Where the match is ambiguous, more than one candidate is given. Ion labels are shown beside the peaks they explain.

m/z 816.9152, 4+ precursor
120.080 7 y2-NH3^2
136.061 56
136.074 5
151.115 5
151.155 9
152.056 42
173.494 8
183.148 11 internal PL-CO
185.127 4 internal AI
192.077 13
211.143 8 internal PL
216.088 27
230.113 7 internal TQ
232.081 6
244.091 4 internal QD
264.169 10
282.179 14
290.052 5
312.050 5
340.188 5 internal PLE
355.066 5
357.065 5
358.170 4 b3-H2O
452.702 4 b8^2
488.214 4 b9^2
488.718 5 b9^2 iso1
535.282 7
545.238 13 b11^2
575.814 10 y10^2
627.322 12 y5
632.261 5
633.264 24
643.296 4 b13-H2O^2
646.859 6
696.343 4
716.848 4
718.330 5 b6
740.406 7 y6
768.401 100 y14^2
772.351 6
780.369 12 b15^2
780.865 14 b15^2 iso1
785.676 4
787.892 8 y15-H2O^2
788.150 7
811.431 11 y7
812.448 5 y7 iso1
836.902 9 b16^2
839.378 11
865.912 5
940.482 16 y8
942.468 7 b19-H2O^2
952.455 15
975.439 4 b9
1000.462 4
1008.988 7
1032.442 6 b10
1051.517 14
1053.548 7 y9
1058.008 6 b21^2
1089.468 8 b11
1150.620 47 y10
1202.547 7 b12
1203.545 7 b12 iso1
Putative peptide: HTHVQDGEAGGITQQIGATNVPLEAINEQTK[Label:13C(6)15N(2)]
Assignment confidence: almost certain, 99%
Molecular formula: C131[13C]6H222N40[15N]2O50
Theoretical neutral mass: 3263.6262 Da
Precursor mass error: +1.7 ppm
Cleavages seen: 15 of 30
Protein: Eukaryotic translation initiation factor 5B (EIF5B, O60841)
Observed mass: 3263.632 Da

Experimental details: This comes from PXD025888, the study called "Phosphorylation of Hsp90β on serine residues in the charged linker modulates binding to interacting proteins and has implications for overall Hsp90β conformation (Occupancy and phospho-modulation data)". Sample: Homo sapiens. MS/MS acquired on Orbitrap Fusion.